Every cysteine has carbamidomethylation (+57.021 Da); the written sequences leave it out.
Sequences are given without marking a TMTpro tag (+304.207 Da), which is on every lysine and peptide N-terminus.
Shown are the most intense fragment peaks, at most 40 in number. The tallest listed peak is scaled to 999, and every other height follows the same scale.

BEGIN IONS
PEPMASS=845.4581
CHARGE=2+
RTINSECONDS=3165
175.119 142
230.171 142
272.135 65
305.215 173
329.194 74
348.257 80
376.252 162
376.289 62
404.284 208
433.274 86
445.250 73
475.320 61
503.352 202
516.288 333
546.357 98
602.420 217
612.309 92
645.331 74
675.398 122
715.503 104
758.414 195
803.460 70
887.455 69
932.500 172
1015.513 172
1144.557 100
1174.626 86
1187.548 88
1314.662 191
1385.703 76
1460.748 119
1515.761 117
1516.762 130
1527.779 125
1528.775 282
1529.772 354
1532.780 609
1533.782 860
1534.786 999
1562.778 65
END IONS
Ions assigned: y1 at 175.119, y5 at 445.250, y6 at 516.288, y7 at 645.331, y8 at 758.414, y9 at 887.455, y10 at 1015.513, y11 at 1144.557, y13 at 1314.662, b1 at 376.252, b2 at 433.274, b3 at 546.357, b4 at 675.398, b5 at 803.460, b6 at 932.500, b8 at 1174.626, y3-NH3 at 272.135, a1 at 348.257, whole tag at 305.215
Peptide: AGLEQELEAGVGGR (firm)
Mods: only the fixed ones; Theoretical neutral mass: 1688.9018 Da; Mass error: -0.1 ppm; Explained intensity: 33%; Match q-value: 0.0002; Protein match: Protein arginine N-methyltransferase 6 (PRMT6, Q96LA8); Protein positions: 261-274; Organism: Homo sapiens; Neutral mass: 1688.902 Da; Residues the ladder does not order: G10-G13

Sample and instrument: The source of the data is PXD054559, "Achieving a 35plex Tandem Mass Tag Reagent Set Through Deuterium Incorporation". Sample source (organism): Homo sapiens. Sample details: material: cells. Proteins were digested with trypsin. Fragmented using HCD.